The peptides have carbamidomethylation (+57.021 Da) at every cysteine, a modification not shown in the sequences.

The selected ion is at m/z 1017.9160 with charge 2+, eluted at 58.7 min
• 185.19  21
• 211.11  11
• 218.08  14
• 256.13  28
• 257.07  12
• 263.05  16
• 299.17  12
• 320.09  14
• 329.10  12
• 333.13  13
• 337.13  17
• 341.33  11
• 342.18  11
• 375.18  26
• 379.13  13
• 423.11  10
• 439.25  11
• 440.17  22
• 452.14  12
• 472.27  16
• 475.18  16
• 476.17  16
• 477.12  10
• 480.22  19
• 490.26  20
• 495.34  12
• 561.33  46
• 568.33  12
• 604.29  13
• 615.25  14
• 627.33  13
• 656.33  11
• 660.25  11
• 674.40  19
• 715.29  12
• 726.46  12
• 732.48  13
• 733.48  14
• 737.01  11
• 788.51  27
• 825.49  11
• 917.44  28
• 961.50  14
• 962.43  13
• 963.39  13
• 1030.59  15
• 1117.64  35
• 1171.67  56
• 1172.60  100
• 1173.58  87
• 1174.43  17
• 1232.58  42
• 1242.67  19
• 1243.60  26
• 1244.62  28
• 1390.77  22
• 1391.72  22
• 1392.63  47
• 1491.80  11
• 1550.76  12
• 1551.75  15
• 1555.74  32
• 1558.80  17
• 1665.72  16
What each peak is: 375.18 y3 +GYK[Label:13C(6)15N(2)] | 490.26 y4 +D | 561.33 y5 +A | 674.40 y6 +L | 788.51 y7 +N | 917.44 y8 +E | 1030.59 y9 +L | 1117.64 y10 +S | 1232.58 y11 +D | 1392.63 y12 +C | 1555.74 y13 +Y | 263.05 b2 +FD | 320.09 b3 +G | 480.22 b4 +C | 472.27 y4-H2O | 656.33 y6-H2O | 452.14 a4 | 615.25 a5
Ranking:
1. FDGCYCDSLENLADGYK[Label:13C(6)15N(2)] 0.99
Calculated monoisotopic mass: 2033.8226 Da
Error: -2.6 ppm
Explained intensity: 33%
Bond coverage: 13 of 16
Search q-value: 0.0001
Order taken from the database: F1-D2, G15-K17

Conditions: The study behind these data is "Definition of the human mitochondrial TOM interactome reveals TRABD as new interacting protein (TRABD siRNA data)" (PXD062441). Species of origin: Homo sapiens. Sample details: strain: HEK293 Flp-In T-REx; material: whole cell lysate; medium: SILAC DMEM high glucose with 10% dialyzed FBS; time: 72 h after siRNA transfection; silac mix: TRABD siRNA versus non-targeting siRNA. The enzyme used for digestion was trypsin. Instrument and fragmentation method: Orbitrap Ascend, HCD. Low-resolution MS/MS; allow 0.5 m/z on fragment masses.